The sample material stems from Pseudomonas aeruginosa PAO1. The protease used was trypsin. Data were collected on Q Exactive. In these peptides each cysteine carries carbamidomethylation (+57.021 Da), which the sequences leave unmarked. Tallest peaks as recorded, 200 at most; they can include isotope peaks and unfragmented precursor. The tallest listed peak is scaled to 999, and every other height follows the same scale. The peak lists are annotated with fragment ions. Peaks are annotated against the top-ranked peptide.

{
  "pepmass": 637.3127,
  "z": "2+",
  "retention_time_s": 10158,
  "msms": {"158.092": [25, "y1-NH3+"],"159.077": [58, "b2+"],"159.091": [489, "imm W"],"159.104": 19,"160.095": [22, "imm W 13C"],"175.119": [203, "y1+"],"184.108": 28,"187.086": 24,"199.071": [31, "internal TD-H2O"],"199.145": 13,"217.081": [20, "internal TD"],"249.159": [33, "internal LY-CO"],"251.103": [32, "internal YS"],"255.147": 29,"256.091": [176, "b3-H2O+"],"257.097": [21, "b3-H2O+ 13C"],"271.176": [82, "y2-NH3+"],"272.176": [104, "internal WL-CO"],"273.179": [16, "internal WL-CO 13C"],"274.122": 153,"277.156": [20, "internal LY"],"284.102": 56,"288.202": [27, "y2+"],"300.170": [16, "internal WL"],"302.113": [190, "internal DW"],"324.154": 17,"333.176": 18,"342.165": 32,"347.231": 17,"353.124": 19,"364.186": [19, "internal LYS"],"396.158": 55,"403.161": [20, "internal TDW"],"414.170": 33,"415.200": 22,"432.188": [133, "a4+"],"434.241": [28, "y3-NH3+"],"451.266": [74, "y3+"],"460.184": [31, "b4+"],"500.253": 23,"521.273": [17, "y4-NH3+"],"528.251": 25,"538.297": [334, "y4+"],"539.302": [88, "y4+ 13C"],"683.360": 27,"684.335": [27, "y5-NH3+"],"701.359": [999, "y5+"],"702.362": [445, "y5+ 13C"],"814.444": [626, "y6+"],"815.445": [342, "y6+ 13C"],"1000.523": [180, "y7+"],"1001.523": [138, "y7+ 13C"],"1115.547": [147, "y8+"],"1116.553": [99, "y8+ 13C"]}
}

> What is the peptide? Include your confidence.
GTDWLYSYLR
Match confidence: almost certain, 99%

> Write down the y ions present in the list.
y1, y2, y3, y4, y5, y6, y7 and y8.

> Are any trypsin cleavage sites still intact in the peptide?
It has none.